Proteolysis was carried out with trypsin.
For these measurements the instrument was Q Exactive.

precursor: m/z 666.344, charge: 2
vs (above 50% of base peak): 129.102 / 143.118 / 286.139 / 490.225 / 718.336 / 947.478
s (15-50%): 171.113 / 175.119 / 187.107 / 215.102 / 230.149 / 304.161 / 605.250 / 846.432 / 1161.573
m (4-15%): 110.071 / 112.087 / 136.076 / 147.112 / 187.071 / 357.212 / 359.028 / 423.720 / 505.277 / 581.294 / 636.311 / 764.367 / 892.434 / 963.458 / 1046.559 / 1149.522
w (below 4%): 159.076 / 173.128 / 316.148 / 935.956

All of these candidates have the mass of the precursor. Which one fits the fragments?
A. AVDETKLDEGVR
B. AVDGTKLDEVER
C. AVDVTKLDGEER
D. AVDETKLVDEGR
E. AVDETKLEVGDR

Choice C (AVDVTKLDGEER). b and y ions matched: 6 for A, 7 for B, 12 for C, 6 for D and 6 for E.

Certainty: firm, 99%
Assigned peaks: 112.087 imm(R-NH3) | 143.118 a2 | 159.076 GE-CO internal | 171.113 b2 | 175.119 y1 | 187.071 GE internal | 187.107 VD-CO internal | 215.102 VD internal | 230.149 TK internal | 286.139 b3 | 304.161 y2 | 316.148 DVT internal | 357.212 KLD internal | 423.720 y7^2 | 490.225 y4 | 581.294 y10^2 | 605.250 y5 | 718.336 y6 | 846.432 y7 | 947.478 y8 | 1161.573 y10